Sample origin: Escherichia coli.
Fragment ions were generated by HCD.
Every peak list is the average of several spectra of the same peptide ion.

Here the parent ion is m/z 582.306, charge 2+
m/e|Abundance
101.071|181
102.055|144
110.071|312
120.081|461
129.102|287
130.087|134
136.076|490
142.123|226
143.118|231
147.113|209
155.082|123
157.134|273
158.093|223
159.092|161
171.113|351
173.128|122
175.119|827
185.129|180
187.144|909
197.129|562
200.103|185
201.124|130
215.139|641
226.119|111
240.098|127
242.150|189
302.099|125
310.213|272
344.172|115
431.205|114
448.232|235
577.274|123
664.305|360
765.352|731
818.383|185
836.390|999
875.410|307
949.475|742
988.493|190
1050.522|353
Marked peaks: 102.06 (immonium E) | 157.13 (int. LA-CO) | 158.09 (y(1)-NH3) | 159.09 (immonium W) | 175.12 (y(1)) | 185.13 (int. LA) | 187.14 (a(2)) | 197.13 (b(2)-H2O) | 215.14 (b(2)) | 310.21 (b(3)-H2O) | 344.17 (y(2)-NH3) | 431.21 (y(3)-NH3) | 448.23 (y(3)) | 577.27 (y(4)) | 664.31 (y(5)) | 765.35 (y(6)) | 818.38 (y(7)-H2O) | 836.39 (y(7)) | 949.48 (y(8)) | 1050.52 (y(9))
Likeliest peptide: ITLATSESWR - 0.99
Mods: none; Matched intensity: 64%; Bonds covered: 8 of 9; Protein's organism: Escherichia coli